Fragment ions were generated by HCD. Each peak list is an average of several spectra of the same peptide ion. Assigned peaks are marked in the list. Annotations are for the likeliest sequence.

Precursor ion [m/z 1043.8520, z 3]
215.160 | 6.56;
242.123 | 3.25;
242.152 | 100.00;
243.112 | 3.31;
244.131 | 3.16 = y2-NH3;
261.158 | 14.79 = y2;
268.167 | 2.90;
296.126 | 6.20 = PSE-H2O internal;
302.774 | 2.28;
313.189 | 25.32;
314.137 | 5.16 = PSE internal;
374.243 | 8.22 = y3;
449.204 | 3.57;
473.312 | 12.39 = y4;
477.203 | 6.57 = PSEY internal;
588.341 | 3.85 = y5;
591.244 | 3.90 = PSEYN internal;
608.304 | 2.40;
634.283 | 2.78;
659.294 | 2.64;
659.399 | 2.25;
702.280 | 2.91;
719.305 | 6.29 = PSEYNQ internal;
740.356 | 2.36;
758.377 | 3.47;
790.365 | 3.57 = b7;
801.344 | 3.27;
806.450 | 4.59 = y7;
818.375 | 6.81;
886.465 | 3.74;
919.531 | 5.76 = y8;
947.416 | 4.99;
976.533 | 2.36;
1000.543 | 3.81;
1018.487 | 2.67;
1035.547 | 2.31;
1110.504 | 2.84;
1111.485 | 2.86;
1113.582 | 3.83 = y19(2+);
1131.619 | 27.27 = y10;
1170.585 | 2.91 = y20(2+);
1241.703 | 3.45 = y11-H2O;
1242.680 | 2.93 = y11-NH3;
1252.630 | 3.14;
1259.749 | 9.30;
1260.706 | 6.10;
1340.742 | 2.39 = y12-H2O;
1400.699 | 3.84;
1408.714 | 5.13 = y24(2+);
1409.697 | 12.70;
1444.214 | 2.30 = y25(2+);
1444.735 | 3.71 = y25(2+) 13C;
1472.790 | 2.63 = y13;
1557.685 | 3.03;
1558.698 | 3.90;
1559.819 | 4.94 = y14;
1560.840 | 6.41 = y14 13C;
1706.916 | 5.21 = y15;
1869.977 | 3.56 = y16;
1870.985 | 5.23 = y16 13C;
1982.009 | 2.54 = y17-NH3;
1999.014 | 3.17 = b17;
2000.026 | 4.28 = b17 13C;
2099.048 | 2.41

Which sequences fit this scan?
[+58.0055]-LAAPSEYNQVEYFSNVKPDLFADVINK
Assignment confidence: firm, 99%

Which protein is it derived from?
Cytochrome bo(3) ubiquinol oxidase subunit 2 (cyoA, P0ABJ1), residues 254 to 280.

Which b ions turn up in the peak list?
b7 and b17.